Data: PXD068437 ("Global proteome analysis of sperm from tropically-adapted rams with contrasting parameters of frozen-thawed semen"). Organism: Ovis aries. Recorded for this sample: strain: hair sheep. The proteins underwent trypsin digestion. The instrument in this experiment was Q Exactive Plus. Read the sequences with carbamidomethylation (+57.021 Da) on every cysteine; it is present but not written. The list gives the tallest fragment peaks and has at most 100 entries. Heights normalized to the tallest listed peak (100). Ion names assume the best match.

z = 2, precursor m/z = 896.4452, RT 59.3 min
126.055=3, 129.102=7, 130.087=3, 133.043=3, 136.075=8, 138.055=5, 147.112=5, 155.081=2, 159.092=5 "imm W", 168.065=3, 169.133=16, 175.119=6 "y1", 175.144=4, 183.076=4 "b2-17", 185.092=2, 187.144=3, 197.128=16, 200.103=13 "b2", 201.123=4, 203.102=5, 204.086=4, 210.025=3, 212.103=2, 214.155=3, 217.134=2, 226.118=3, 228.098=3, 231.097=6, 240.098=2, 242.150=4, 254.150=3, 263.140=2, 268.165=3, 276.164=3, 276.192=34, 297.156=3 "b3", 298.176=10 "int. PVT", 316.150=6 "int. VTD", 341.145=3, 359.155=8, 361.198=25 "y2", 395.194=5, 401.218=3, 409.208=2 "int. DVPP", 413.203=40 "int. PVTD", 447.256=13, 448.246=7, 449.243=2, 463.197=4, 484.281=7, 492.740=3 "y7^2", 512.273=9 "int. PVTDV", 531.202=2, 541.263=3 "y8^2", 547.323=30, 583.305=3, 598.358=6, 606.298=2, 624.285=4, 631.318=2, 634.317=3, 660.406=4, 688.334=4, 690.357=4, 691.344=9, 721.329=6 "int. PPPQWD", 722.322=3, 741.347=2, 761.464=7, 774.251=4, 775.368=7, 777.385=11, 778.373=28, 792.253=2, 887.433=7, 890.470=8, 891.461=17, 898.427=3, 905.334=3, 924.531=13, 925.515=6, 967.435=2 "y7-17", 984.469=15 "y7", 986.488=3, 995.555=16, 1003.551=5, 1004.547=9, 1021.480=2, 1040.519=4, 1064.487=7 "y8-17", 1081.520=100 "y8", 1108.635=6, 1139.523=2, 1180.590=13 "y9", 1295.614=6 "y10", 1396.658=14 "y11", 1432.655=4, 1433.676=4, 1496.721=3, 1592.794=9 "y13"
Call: AQPVTDVPPPQWDWR
Confidence in the match: 99%
Next best: n/a
Modified residues: none; Molecular formula: C83H118N22O23; Theoretical neutral mass: 1790.8740 Da; Precursor mass error: +1.0 ppm; Bond coverage: 9 of 14; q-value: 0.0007; Stretches of unproven order: A1-Q2, P9-D13